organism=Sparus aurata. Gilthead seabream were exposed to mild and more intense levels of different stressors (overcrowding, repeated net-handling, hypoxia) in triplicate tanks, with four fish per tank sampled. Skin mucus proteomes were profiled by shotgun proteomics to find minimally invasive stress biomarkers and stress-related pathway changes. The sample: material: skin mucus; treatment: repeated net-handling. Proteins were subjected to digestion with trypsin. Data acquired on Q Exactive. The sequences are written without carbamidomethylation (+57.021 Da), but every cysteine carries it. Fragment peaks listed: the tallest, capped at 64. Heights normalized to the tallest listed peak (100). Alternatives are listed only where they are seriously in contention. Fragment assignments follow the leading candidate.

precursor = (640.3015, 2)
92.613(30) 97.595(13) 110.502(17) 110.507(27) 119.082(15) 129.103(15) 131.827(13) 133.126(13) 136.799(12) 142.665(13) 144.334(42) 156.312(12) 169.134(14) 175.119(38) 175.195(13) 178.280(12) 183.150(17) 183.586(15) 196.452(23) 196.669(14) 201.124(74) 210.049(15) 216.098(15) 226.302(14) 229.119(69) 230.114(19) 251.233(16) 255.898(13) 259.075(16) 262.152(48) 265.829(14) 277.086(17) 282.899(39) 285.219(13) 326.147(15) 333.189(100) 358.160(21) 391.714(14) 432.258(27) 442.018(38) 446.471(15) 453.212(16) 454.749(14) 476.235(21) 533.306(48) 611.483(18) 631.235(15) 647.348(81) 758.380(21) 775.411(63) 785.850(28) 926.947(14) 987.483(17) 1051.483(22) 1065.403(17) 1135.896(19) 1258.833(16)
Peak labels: 175.12 is y1; 262.15 is y2; 333.19 is y3; 432.26 is y4; 533.31 is y5; 647.35 is y6; 775.41 is y7; 1051.48 is y9; 229.12 is b2; 358.16 is b3; 758.38 is y7-NH3; 453.21 is y8-NH3 2+; 987.48 is y9-CH4SO; 201.12 is a2; 216.10 is internal NT; 259.08 is internal EM[Oxidation]-H2O; 277.09 is internal EM[Oxidation]
Candidates:
1. VEEM[Oxidation]QNTVASR	almost certain, 99%
Modifications: oxidation on M4 | Formula: C50H86N16O21S | Calculated mass: 1278.5874 Da | Mass error: +0.8 ppm | From protein: Golgin A3 (GOLGA3, A0A671TGZ9) | Location: 557-567 | Taxon: Sparus aurata | Observed mass: 1278.588 Da